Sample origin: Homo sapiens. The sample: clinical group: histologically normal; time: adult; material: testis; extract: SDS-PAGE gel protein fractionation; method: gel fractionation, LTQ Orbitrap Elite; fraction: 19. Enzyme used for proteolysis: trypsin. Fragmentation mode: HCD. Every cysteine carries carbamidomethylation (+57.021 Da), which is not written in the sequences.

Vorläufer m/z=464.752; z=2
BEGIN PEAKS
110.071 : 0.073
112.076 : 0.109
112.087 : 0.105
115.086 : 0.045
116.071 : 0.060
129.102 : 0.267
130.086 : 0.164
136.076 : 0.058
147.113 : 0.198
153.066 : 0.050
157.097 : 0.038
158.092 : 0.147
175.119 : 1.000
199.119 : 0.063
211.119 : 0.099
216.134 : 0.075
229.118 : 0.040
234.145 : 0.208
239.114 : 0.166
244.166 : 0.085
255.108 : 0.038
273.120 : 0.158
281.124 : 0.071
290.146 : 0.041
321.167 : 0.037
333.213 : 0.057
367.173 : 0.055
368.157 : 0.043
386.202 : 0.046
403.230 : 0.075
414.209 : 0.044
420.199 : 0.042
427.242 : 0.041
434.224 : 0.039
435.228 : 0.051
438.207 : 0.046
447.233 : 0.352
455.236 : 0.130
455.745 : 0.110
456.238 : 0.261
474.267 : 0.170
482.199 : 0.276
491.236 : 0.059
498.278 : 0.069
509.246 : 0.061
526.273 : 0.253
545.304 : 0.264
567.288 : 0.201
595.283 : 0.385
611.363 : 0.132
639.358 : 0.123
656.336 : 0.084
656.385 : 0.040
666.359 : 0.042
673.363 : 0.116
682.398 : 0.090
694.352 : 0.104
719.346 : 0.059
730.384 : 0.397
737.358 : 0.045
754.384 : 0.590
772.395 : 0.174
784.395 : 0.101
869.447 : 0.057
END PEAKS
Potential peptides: {"[Acetyl]-RGQAALDR": "99%"}
Modified residues: acetylation on the N-terminus
Share of listed intensity explained: 55%
Backbone bonds with an ion: 7 of 7
Species: Homo sapiens
Observed mass: 927.489 Da
Order taken from the database: none
Peak annotations:
* 112.087 = immonium R-NH3
* 158.092 = y1-NH3
* 175.119 = y1
* 199.119 = b1
* 229.118 = internal-LD
* 239.114 = b2-NH3
* 273.120 = y2-NH3
* 290.146 = y2
* 367.173 = b3-NH3
* 386.202 = y3-NH3
* 403.230 = y3
* 427.242 = a4
* 438.207 = b4-NH3
* 455.236 = b4
* 455.745 = p-H2O²⁺
* 456.238 = p-NH3²⁺
* 474.267 = y4
* 498.278 = a5
* 509.246 = b5-NH3
* 526.273 = b5
* 545.304 = y5
* 611.363 = a6
* 639.358 = b6
* 656.336 = y6-NH3
* 673.363 = y6
* 730.384 = y7
* 737.358 = b7-NH3
* 754.384 = b7